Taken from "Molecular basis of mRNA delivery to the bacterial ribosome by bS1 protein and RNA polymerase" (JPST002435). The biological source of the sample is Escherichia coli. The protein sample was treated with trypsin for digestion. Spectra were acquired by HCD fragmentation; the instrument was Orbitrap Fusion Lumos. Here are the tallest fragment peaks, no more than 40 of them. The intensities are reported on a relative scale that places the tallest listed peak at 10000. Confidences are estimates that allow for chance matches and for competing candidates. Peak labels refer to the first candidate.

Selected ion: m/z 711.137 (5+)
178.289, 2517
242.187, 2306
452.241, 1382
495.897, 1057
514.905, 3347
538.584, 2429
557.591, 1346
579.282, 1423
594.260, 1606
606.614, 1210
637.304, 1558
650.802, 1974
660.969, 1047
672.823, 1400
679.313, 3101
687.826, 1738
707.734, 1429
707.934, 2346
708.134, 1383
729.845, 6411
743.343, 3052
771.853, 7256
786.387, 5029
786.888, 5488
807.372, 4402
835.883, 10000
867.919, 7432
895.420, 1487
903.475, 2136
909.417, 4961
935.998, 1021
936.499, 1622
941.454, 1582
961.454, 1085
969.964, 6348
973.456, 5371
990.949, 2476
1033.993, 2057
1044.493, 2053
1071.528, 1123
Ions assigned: 973.456: y7+; 1044.493: y8+ +A; 637.304: y10++ +TQ; 672.823: y11++ +A; 729.845: y12++ +N; 786.387: y13++ +L; 867.919: y14++ +Y; 941.454: y15++ +F; 969.964: y16++ +G; 1033.993: y18++ +GA; 909.417: b9+; 594.260: b11++ +YD; 650.802: b12++ +L; 679.313: b13++ +G; 743.343: b14++ +Q; 495.897: b14+++; 771.853: b15++ +G; 514.905: b15+++; 807.372: b16++ +A; 538.584: b16+++; 835.883: b17++ +G; 557.591: b17+++; 606.614: b18+++ +F; 990.949: b19++ +Y; 660.969: b19+++; 961.454: y16-NH3++; 707.734: p-NH3^5; 707.934: p-NH3^5 M+1; 708.134: p-NH3^5 M+2; 786.888: y13++ M+1
Top candidate: GSHVADADRYDLGQGAGFYLNATQAPWNEHYK [probable]
Modified residues: none; Theoretical neutral mass: 3550.6290 Da; Bond coverage: 15 of 31